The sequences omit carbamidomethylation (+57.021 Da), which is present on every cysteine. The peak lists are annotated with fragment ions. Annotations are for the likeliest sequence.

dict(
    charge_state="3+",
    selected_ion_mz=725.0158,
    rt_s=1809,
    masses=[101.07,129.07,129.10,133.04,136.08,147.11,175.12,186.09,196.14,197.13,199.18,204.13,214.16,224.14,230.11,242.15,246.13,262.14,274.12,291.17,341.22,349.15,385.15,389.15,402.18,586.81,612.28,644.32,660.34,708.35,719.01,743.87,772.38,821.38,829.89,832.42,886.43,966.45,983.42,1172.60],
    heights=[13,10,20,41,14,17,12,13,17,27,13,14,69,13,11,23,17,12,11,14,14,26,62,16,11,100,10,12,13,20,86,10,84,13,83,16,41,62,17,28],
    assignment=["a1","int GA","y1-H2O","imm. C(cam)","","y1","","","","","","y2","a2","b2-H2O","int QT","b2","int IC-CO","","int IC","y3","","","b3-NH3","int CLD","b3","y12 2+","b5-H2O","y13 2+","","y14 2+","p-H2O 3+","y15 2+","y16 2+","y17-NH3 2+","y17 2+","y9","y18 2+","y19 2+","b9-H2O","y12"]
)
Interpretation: QICLDGAQDPSRPAGSQTSGK
Confidence: 99%
Next best: n/a
PTMs: only the fixed ones
Formula: C87H145N29O34S
Calculated monoisotopic mass: 2172.0229 Da
Intensity explained: 85%
Cleavages seen: 12 of 20
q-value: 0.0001
Protein: WD repeat- and FYVE domain-containing protein 4 (Wdfy4, E9Q2M9)
Position in protein: 1560-1580
Species: Mus musculus

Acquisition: Sample source (organism): Mus musculus. Conditions of this sample: strain: T. gondii ME49 expressing GFP and luciferase; material: bone marrow-derived dendritic cells; treatment: Toxoplasma gondii infection; time: 2 h post-infection. The protease used was trypsin. Which instrument and fragmentation? Q Exactive HF and HCD.